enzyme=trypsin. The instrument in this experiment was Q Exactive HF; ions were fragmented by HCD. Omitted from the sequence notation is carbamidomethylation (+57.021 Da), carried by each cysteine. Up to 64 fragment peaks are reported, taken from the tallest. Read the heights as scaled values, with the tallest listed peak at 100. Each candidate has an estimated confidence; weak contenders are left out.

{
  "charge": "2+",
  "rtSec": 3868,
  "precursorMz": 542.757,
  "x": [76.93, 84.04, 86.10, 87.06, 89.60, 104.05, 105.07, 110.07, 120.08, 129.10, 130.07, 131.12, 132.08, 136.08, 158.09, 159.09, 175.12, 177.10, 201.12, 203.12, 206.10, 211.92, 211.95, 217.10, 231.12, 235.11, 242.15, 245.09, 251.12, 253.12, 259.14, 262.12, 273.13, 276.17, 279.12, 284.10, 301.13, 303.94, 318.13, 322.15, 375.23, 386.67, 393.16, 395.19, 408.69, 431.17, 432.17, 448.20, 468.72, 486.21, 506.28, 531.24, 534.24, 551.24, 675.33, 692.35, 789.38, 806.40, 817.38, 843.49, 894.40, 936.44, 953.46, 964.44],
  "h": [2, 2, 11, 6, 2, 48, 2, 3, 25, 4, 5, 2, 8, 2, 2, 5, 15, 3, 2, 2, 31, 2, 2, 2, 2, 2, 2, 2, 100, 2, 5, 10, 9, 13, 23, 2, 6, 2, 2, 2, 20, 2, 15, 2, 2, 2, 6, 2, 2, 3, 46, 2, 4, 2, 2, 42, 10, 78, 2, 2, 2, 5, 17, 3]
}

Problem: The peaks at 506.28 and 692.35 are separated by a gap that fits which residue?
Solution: Measured gap 186.07 versus residue mass 186.08: a match to tryptophan (W).

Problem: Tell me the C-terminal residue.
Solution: Residue: arginine (R).

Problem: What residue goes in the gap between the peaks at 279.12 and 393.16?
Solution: The residue matching the gap of 114.04 is asparagine (N), residue mass 114.04.

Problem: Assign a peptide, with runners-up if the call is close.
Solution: MFNWMVTR
Reliability: 99%

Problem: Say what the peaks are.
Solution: imm. N at 87.06, imm. M at 104.05, imm. F at 120.08, y1-NH3 at 158.09, imm. W at 159.09, y1 at 175.12, int. VT at 201.12, int. MV-CO at 203.12, int. MV at 231.12, a2 at 251.12, y2-NH3 at 259.14, int. FN at 262.12, int. NW-CO at 273.13, y2 at 276.17, b2 at 279.12, int. NW at 301.13, int. WM at 318.13, y3 at 375.23, b3 at 393.16, y6-NH3 2+ at 395.19, int. NWM at 432.17, int. FNW at 448.20, y7-NH3 2+ at 468.72, y4 at 506.28, prec-NH3 2+ at 534.24, y5-NH3 at 675.33, y5 at 692.35, y6-NH3 at 789.38, y6 at 806.40, y7-NH3 at 936.44, y7 at 953.46